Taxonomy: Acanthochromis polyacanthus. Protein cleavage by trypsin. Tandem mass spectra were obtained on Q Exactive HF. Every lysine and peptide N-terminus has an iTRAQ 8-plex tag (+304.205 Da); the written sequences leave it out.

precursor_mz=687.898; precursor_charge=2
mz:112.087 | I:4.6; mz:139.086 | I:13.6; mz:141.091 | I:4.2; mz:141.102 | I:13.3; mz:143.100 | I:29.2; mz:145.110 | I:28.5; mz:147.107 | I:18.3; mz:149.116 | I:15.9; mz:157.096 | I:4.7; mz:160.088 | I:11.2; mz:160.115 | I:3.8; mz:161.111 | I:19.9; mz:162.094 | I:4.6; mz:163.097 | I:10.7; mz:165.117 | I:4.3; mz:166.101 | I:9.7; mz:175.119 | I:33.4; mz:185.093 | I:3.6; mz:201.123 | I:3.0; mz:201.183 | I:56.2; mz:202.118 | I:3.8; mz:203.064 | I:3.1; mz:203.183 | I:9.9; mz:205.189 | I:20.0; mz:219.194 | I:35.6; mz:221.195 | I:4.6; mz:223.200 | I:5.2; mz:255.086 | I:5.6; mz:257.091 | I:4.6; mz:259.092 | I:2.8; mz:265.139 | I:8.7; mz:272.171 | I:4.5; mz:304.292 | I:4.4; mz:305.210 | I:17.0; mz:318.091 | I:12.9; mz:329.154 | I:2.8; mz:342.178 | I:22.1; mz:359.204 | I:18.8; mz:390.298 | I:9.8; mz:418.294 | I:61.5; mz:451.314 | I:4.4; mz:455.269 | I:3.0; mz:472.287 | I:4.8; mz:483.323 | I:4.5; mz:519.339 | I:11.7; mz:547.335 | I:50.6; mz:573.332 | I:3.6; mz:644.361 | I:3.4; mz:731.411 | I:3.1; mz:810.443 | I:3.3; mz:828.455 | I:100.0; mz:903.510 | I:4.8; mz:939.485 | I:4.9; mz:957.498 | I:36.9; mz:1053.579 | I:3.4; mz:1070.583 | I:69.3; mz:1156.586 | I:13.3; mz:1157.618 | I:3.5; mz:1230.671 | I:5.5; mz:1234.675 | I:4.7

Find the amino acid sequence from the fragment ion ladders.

The precursor m/z of 687.898 at charge 2+ translates to a neutral mass of 1373.781 Da.

y series from the C-terminal end, starting value H2O + H+ (19.018):
y1 175.119: +156.101 = R
y3 359.204: +184.085 = a gap (could be P + S, in either order)
y4 472.287: +113.083 = L/I
y5 573.332: +101.045 = T
y6 644.361: +71.029 = A
y8 828.455: +184.094 = a gap (could be P + S, in either order)
y9 957.498: +129.043 = E
How far from the last y ion to MH+? 417.29 = L/I with the terminal +304.21

Take a proton (1.007) as the start and read the b series from the N-terminus:
b1 418.294: +417.287 = L/I with the terminal +304.21
b2 547.335: +129.041 = E
b4 731.411: +184.076 = a gap (could be P + S, in either order)
b6 903.510: +172.099 = a gap (could be A + T, in either order)

So far the sequence reads LE<gap 184.076>ATL<gap 184.085>R, with masses in place of the unread parts. L = Leu or Ile.

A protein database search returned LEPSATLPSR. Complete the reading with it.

184.076 = PS (calculated 184.085)
184.085 = PS (calculated 184.085)
Total: 1373.782 Da calculated, 1373.781 Da from the precursor.

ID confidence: 99%
Fragment annotation: y(8) (828.46), b(1) (418.29), b(2) (547.34), y(9) (957.50), y(1) (175.12), y(3)-NH3 (342.18), y(3) (359.20), intact tag (305.21), a(2) (519.34), a(1) (390.30), y(9)-H2O (939.49), y(4) (472.29), b(6) (903.51), internal PS-CO (157.10), imm. R-NH3 (112.09), internal PS (185.09), y(5) (573.33), y(6) (644.36), y(8)-H2O (810.44), b(4) (731.41), y(4)-NH3 (455.27)